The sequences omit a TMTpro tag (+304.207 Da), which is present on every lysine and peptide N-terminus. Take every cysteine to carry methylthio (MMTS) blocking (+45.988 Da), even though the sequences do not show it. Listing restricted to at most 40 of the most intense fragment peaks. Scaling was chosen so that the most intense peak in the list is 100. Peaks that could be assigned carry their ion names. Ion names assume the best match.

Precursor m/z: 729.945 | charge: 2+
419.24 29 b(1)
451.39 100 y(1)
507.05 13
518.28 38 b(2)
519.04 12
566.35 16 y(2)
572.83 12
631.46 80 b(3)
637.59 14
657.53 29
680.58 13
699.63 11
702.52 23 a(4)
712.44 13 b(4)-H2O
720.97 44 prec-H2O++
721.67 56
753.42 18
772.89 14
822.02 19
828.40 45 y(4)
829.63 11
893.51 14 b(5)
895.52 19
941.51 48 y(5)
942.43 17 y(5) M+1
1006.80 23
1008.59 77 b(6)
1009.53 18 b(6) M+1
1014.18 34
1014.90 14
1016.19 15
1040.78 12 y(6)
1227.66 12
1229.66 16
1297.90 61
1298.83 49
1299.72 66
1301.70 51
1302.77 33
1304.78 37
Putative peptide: NVLVYDK
P(correct): 0.95
Theoretical neutral mass: 1457.8739 Da
Intensity explained: 47%
Bond coverage: 5 of 6
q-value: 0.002
Protein match: Tyrosine-protein kinase transmembrane receptor ROR2 (ROR2, Q01974)
Protein positions: 620-626
Species: Homo sapiens
Observed mass: 1457.875 Da

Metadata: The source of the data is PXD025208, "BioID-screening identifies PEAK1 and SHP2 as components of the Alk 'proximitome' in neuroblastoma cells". This one is from Homo sapiens. Conditions of this sample: strain: neuroblastoma cell line expressing inducible ALK-BirA*; material: cells; extract: streptavidin pull-down of biotinylated proteins. Digestion enzyme: trypsin. Data were collected with CID fragmentation on Orbitrap Fusion Lumos. Fragments were measured at unit resolution, so match them within 0.5 m/z.